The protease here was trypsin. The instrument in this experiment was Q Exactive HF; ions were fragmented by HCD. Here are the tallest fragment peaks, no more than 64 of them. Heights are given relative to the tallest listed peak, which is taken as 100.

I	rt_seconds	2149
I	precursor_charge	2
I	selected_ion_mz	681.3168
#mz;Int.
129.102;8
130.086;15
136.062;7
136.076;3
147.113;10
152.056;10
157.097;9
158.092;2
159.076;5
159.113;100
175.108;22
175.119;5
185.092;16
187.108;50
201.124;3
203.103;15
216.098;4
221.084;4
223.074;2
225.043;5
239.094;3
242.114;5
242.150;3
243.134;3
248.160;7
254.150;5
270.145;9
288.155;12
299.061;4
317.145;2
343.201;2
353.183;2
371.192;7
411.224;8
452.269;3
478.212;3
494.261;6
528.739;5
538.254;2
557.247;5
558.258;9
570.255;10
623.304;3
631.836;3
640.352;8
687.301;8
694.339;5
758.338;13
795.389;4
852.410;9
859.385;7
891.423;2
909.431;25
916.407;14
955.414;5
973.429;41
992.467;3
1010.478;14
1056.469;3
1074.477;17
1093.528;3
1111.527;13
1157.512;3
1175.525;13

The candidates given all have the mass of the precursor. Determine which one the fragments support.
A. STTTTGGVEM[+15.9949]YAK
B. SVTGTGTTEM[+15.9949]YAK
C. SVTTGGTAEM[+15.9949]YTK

Best fit: C

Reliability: 0.99
Annotated peaks:
mz,ion
147.113,y(1)
248.160,y(2)
411.224,y(3)
558.258,y(4)
687.301,y(5)
758.338,y(6)
859.385,y(7)
916.407,y(8)
973.429,y(9)
1074.477,y(10)
1175.525,y(11)
187.108,b(2)
288.155,b(3)
129.102,y(1)-18
130.086,y(1)-17
494.261,y(4)-64
623.304,y(5)-64
694.339,y(6)-64
795.389,y(7)-64
852.410,y(8)-64
909.431,y(9)-64
955.414,y(9)-18
478.212,y(9)-18^2
1010.478,y(10)-64
1056.469,y(10)-18
528.739,y(10)-18^2
1111.527,y(11)-64
1157.512,y(11)-18
270.145,b(3)-18
371.192,b(4)-18
159.113,a(2)
159.076,int. TG
175.108,int. TT-28
185.092,int. TT-18
201.124,int. VT
203.103,int. TT
216.098,int. TGG
317.145,int. TTGG
136.076,immonium Y